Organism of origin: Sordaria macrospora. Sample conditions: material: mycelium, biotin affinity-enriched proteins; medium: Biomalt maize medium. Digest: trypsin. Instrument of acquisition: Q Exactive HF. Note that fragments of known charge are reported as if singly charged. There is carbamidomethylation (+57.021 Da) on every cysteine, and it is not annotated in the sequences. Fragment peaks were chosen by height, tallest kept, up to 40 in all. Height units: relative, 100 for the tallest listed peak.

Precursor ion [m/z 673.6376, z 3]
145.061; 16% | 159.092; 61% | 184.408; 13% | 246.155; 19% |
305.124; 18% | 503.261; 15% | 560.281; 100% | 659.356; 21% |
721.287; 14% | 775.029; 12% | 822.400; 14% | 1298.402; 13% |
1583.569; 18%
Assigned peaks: y5 = 560.281 | y2 = 246.155
Leading candidate: NAPEDDQVDFNLTDAQAR
Confidence: low
Next best: none